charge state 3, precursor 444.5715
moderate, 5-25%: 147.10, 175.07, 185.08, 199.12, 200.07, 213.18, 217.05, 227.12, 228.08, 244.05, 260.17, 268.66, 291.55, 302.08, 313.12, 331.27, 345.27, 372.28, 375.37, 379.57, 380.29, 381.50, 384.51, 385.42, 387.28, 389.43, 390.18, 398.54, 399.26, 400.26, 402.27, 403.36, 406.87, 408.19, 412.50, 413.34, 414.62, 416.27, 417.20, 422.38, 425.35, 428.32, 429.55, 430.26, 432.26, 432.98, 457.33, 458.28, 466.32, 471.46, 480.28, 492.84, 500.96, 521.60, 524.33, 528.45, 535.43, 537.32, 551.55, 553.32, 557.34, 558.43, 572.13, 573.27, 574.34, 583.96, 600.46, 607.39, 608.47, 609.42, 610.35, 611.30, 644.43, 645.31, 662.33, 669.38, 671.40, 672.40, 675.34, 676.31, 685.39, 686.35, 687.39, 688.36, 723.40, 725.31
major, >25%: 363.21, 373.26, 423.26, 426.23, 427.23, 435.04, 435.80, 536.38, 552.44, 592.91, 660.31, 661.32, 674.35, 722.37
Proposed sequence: FKNYGDAYILK, 99%
Elemental formula: C64H94N14O17 | Calculated mass: 1330.6921 Da | Precursor mass error: +0.4 ppm | Share of listed intensity explained: 17% | Residues whose order the peaks leave open: K2-G5
Matched peaks: 147.10: y1; 260.17: y2; 373.26: y3; 536.38: y4; 607.39: y5; 722.37: y6; 592.91: y10^2; 725.31: b6; 363.21: b6^2; 480.28: b8^2; 537.32: y4 M+1; 723.40: y6 M+1

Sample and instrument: Protease: trypsin. The instrument in this experiment was LTQ Orbitrap Velos; ions were fragmented by CID. Fragment tolerance: 0.5 m/z.